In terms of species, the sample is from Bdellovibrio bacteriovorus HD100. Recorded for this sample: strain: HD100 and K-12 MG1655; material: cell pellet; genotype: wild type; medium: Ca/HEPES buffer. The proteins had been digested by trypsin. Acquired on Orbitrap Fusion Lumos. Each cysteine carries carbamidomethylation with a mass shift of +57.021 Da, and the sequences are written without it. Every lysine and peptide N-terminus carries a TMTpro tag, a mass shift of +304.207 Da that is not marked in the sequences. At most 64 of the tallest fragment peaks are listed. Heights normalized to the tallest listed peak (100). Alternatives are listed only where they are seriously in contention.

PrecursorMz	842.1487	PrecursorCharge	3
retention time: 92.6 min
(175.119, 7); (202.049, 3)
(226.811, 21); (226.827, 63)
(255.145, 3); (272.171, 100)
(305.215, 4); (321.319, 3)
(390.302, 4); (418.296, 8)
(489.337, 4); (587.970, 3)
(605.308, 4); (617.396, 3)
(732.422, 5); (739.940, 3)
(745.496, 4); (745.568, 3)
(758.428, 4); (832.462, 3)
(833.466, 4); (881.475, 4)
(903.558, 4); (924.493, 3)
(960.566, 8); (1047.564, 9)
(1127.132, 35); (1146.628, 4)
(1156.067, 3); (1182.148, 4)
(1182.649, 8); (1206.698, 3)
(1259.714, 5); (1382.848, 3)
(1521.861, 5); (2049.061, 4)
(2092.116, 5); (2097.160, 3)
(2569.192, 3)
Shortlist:
  LAQDTVDVLLKDFADPR, 99%
Mods: only the fixed ones
Chemical formula: C101[13C]14H188N24[15N]4O34
Precursor error: +1.9 ppm
Bonds covered: 11 of 16
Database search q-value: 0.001
Protein's organism: Bdellovibrio bacteriovorus
Measured neutral mass: 2523.424 Da
Identified fragments: 272.171 y2, 1127.132 b15^2+, 1047.564 b7, 418.296 b1, 960.566 b12^2+, 175.119 y1, 732.422 b4, 1259.714 b9, 833.466 b5, 605.308 y5, 489.337 b2, 305.215 tag ion, 1146.628 b8, 390.302 a1, 255.145 y2-NH3, 617.396 b3